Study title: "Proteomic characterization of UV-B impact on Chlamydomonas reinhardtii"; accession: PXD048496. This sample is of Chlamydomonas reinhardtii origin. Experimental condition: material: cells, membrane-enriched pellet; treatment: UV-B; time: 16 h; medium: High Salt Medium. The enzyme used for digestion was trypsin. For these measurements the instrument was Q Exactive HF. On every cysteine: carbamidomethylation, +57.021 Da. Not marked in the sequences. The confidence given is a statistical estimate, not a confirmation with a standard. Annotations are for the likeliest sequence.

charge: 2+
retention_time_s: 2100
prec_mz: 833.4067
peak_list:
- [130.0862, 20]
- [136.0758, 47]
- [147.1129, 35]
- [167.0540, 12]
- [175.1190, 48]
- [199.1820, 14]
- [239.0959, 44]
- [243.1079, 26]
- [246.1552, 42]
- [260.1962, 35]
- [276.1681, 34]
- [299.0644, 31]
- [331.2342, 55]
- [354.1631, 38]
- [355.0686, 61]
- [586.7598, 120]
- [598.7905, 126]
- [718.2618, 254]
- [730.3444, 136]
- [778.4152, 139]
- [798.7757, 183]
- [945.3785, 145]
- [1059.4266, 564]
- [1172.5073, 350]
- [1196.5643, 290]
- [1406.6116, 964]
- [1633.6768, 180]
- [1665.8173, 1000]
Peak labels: {"y1-NH3+": 130.0862, "immonium Y": 136.0758, "y1+": 147.1129, "internal-AGN": 243.1079, "y2+": 260.1962, "y3+": 331.2342, "b11++": 586.7598, "b6+": 718.2618, "b9+": 945.3785, "b10+": 1059.4266, "b11+": 1172.5073, "b13+": 1406.6116}
Sequence: [Formyl]-DRSTDDVAGNLYAIK
Estimated probability: 60%
Next best: something unlisted [40%]
Precursor neutral mass: 1664.799 Da